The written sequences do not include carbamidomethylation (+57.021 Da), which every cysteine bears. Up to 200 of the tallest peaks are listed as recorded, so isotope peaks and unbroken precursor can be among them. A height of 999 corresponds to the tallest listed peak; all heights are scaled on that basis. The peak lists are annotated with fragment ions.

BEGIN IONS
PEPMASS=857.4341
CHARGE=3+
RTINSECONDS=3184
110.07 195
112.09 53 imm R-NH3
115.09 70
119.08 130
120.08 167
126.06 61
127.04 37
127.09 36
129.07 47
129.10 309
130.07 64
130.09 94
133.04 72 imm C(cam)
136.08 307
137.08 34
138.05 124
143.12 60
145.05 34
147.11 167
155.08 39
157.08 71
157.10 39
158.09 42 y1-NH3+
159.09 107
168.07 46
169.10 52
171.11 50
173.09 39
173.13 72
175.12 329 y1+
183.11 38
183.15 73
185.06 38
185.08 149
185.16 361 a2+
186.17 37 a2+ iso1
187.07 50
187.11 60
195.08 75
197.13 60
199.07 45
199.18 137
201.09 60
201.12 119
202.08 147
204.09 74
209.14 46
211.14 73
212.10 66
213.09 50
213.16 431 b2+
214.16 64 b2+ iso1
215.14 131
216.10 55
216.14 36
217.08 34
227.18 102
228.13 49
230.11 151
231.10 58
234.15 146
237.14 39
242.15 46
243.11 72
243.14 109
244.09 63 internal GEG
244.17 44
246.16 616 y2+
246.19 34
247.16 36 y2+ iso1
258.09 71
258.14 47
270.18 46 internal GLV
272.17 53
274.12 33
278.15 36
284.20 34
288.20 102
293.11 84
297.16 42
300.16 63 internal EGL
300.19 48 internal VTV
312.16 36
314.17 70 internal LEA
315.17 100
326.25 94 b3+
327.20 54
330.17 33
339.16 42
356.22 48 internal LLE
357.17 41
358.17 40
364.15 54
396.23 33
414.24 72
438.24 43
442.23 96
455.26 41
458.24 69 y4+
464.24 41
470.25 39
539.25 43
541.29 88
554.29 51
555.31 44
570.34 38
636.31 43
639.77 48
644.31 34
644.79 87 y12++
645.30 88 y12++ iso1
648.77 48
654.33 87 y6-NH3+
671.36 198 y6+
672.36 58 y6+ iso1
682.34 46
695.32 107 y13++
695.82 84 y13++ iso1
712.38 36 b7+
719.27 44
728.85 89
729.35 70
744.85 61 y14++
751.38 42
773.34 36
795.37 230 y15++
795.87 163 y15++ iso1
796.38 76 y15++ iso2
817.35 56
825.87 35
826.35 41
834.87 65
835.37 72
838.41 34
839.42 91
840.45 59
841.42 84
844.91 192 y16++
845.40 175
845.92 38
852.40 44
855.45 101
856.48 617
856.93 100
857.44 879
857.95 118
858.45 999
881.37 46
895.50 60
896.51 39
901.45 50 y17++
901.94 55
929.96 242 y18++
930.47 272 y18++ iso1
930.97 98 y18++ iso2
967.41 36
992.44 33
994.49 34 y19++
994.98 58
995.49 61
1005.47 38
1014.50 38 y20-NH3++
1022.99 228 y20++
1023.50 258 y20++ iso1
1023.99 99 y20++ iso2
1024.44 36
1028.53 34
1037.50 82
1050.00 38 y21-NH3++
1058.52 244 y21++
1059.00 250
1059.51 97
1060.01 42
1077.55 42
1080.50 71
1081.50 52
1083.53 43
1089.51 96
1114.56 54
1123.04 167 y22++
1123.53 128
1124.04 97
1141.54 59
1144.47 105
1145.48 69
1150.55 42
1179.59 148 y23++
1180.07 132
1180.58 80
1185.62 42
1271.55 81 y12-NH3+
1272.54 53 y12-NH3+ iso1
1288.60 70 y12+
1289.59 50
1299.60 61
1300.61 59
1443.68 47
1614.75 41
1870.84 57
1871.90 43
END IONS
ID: VLLEAGEGLVTVTPCTGSDGRPDAR
Posterior probability: 99%
Other possibilities: none close
Mods: only the fixed ones; Molecular formula: C107H180N32O39S; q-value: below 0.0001; Source protein: Dipeptidyl peptidase 3 (DPP3, G1T090); Position in protein: 578-602; Protein's organism: Oryctolagus cuniculus

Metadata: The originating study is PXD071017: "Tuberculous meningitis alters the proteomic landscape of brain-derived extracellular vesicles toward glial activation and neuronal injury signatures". Species of origin: Oryctolagus cuniculus. Recorded for this sample: material: brain-derived extracellular vesicles. Enzyme: trypsin. Source instrument: Orbitrap Exploris 240.